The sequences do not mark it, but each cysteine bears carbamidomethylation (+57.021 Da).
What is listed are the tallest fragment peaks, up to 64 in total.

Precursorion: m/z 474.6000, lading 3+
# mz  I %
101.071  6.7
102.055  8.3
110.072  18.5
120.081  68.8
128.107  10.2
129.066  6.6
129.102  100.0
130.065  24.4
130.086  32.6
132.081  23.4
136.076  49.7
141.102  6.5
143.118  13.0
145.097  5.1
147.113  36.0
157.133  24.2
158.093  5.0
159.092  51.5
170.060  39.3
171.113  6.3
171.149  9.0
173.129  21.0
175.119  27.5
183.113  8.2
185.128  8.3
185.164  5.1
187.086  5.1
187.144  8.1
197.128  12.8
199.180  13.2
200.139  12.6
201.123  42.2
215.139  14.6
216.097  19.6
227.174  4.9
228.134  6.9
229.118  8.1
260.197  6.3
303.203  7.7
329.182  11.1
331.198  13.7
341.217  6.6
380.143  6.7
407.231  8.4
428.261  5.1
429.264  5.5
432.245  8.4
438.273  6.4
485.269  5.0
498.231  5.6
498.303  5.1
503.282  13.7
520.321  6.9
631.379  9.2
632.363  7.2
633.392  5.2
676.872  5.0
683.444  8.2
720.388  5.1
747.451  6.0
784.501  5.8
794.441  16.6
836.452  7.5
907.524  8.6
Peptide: WTNLLYKAEGVK
Probability: 99%
Mods: none
Molecular formula: C67H104N16O18
Theoretical neutral mass: 1420.7715 Da
Error: +4.7 ppm
Explained intensity: 38%
Bond coverage: 7 of 11
Protein: Surfeit locus protein 6 (SURF6, O75683)
Residues: 270-281
Protein's organism: Homo sapiens
Precursor neutral mass: 1420.778 Da
Residues whose order the peaks leave open: W1-L4, G10-V11
Assigned peaks:
mz,ion
147.113,y1
303.203,y3
432.245,y4
503.282,y5
631.379,y6
794.441,y7
907.524,y8
129.102,y1-H2O
130.086,y1-NH3
485.269,y5-H2O
498.231,b4-NH3
329.182,internal TNL
341.217,internal NLL
102.055,imm E
136.076,imm Y
159.092,imm W

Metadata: The sample is from Homo sapiens. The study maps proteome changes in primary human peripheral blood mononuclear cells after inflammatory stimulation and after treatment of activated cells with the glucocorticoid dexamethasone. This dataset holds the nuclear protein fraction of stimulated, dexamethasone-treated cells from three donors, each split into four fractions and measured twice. Experimental condition: material: peripheral blood mononuclear cells; treatment: inflammatory stimulation plus dexamethasone; extract: nuclear proteins; method: Q Exactive LC-MS/MS. Cleavage enzyme: trypsin. The fragmentation method was HCD.